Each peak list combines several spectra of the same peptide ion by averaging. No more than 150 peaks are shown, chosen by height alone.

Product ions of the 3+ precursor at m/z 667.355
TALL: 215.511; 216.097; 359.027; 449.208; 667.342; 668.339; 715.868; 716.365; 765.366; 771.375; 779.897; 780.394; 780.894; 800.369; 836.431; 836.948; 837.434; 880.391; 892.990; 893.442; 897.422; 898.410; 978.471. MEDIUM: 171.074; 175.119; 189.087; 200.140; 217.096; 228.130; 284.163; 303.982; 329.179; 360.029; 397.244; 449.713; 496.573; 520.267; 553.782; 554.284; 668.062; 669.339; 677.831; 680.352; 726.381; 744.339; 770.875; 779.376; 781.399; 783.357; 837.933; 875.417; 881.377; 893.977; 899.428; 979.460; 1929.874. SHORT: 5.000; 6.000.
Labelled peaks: 175.119: y1, 200.140: internal NI-CO, 216.097: b2, 217.096: b2 isotope, 228.130: internal NI, 329.179: b3, 680.352: y12++, 715.868: y13++, 716.365: y13++ isotope, 771.375: y14-NH3++, 779.897: y14++, 780.394: y14++ isotope, 780.894: y14++ 2nd isotope, 781.399: y14++ 3rd isotope, 836.431: y15++, 875.417: y8, 892.990: y16++
Sequence: TNIIQAQTRVEAAQATER (90%)
Chemical formula: C82H142N28O30
Theoretical neutral mass: 1999.0447 Da
Bonds covered: 7 of 17
Source protein: Uncharacterized protein YhiI (yhiI, P37626)
Position in protein: 186-203

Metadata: The origin of the sample is Escherichia coli. Fragmentation | HCD.